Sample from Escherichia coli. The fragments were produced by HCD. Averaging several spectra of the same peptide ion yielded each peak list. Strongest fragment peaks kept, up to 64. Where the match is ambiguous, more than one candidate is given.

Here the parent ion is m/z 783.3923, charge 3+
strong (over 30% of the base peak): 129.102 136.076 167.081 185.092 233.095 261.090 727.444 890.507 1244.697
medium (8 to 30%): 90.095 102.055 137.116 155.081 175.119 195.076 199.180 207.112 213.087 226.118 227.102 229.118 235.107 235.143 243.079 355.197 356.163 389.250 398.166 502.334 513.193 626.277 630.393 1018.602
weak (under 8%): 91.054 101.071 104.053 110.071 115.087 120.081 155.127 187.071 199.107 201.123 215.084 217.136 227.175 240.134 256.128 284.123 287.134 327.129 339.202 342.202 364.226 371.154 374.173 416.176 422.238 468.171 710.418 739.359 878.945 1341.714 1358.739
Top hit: EMLLDAM[+57.0215]ENPEKYPQLTIR
Chance of being right: 0.80
Lower-ranked matches: EMLLDAME[+57.0215]NPEKYPQLTIR [0.10]; EMLLD[+57.0215]AMENPEKYPQLTIR [0.10]
The fragments leave the site open.
Protein: Formate acetyltransferase 1 (pflB, P09373)
Matched peaks (first sequence): y_1 = 175.119 | y_3 = 389.250 | y_4 = 502.334 | y_5 = 630.393 | y_6 = 727.444 | y_6^2 = 364.226 | y_7 = 890.507 | y_8 = 1018.602 | y_10 = 1244.697 | y_11 = 1358.739 | b_2 = 261.090 | b_3 = 374.173 | y_6-17 = 710.418 | y_11-17 = 1341.714 | b_2-18 = 243.079 | b_3-18 = 356.163 | a_1 = 102.055 | a_2 = 233.095 | internal DA = 187.071 | internal PE-28 = 199.107 | internal LL-28 = 199.180 | internal LD-28 = 201.123 | internal PQ = 226.118 | internal PE = 227.102 | internal LL = 227.175 | internal LD = 229.118 | internal PQL = 339.202 | internal LLD = 342.202 | internal PEK = 355.197 | imm. Q = 101.071 | imm. M = 104.053 | imm. Y = 136.076